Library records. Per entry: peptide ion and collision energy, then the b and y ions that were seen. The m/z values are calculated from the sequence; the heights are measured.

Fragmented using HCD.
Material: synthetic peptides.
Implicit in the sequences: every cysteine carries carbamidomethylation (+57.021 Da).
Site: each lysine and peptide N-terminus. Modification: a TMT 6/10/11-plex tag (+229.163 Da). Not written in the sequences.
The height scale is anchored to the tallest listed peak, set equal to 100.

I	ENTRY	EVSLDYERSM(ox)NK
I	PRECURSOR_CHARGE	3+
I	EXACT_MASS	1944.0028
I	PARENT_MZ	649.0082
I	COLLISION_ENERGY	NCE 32
793.906 | 12.50 <y11++>
773.424 | 100.00 <b5>
611.319 | 12.50 <b8++>
586.800 | 75.00 <y7++>
490.319 | 12.50 <y2>
359.213 | 12.50 <b1>
END

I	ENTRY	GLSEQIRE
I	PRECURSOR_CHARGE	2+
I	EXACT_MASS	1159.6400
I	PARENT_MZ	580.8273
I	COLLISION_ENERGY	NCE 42
857.493 | 18.99 <b6>
761.379 | 15.00 <y6>
744.409 | 89.99 <b5>
674.347 | 6.00 <y5>
616.350 | 100.00 <b4>
545.304 | 30.00 <y4>
507.301 | 18.01 <b7++>
487.308 | 40.99 <b3>
417.246 | 9.00 <y3>
400.276 | 34.01 <b2>
304.162 | 9.00 <y2>
287.192 | 25.00 <b1>
148.060 | 8.00 <y1>
END

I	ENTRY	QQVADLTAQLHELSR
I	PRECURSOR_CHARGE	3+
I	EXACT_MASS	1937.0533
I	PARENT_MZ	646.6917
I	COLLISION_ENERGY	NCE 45
1167.648 | 1.00 <y10>
1056.589 | 2.00 <b8>
1054.564 | 4.00 <y9>
985.552 | 5.00 <b7>
953.516 | 8.00 <y8>
884.504 | 10.00 <b6>
882.479 | 6.00 <y7>
771.420 | 100.00 <b5>
754.421 | 17.00 <y6>
656.393 | 22.00 <b4>
641.337 | 27.00 <y5>
585.356 | 39.99 <b3>
504.278 | 26.00 <y4>
486.287 | 96.00 <b2>
358.229 | 45.00 <b1>
321.172 | 8.00 <y5++>
262.151 | 13.00 <y2>
175.119 | 32.01 <y1>
END